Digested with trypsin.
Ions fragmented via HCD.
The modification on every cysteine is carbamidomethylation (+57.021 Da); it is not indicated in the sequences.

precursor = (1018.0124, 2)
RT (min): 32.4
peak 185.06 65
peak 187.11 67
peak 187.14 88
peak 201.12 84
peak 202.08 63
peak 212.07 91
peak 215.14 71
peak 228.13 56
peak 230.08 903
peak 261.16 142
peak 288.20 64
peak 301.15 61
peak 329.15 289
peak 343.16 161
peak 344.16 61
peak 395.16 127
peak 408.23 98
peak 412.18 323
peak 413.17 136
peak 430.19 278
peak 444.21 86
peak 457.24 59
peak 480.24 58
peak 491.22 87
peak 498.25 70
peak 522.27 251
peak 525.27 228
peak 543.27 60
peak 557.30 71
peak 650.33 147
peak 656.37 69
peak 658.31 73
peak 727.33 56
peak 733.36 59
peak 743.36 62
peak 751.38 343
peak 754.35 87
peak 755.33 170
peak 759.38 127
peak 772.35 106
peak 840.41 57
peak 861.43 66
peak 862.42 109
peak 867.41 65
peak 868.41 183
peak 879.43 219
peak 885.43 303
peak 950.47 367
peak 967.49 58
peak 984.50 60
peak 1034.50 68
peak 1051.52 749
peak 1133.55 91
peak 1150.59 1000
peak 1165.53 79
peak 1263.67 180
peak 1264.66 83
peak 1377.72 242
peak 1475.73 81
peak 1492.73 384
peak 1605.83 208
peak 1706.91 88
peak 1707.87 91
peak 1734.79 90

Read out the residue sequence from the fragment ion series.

Precursor m/z 1018.0124 at 2+ works out to 2034.010 Da neutral mass.

y series read C-terminus first; origin at water plus a proton (19.018):
y2 261.16: +242.14 = a mass that would fit E + L/I, or K + N
y3 408.23: +147.07 = F
y4 522.27: +114.04 = N
y5 650.33: +128.06 = Q
y6 751.38: +101.05 = T
y7 879.43: +128.05 = Q
y8 950.47: +71.04 = A
y9 1051.52: +101.05 = T
y10 1150.59: +99.07 = V
y11 1263.67: +113.08 = L/I
y12 1377.72: +114.05 = N
y13 1492.73: +115.01 = D
y14 1605.83: +113.10 = L/I
Difference between MH+ and the last y ion: 429.19 = a gap, not read here

From the N-terminus, the b series, with one proton (1.007) as its origin:
b2 230.08: +229.07 = a mass that would fit D + N
b3 329.15: +99.07 = V
b4 430.19: +101.04 = T
b5 543.27: +113.08 = L/I
b6 658.31: +115.04 = D
b7 772.35: +114.04 = N
b8 885.43: +113.08 = L/I
b9 984.50: +99.07 = V

Combined: <229.07>VTLDNLVTAQTQNF<242.14>. These steps give only the mass of each gap. Mass does not tell L from I, so L stands for either.

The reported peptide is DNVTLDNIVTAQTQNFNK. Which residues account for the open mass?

- DN: calculated 229.070, observed 229.07
- NK: calculated 242.138, observed 242.14
Total: 2034.002 Da calculated, 2034.010 Da from the precursor.

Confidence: confident, 99%
Peaks accounted for: y2 = 261.16; y3 = 408.23; y4 = 522.27; y5 = 650.33; y6 = 751.38; y7 = 879.43; y8 = 950.47; y9 = 1051.52; y10 = 1150.59; y11 = 1263.67; y12 = 1377.72; y13 = 1492.73; y14 = 1605.83; b2 = 230.08; b3 = 329.15; b4 = 430.19; b5 = 543.27; b6 = 658.31; b7 = 772.35; b8 = 885.43; b9 = 984.50; y6-H2O = 733.36; y7-H2O = 861.43; y7-NH3 = 862.42; y9-NH3 = 1034.50; y10-NH3 = 1133.55; y13-NH3 = 1475.73; b2-H2O = 212.07; b4-H2O = 412.18; b4-NH3 = 413.17; b5-H2O = 525.27; b7-NH3 = 755.33; b8-H2O = 867.41; b8-NH3 = 868.41; b9-NH3 = 967.49; a2 = 202.08; a3 = 301.15; internal TL-CO = 187.14; internal VT = 201.12; internal TL = 215.14; internal NI = 228.13; internal LDN = 343.16; internal TQN = 344.16; internal TLDN = 444.21; internal TQNF = 491.22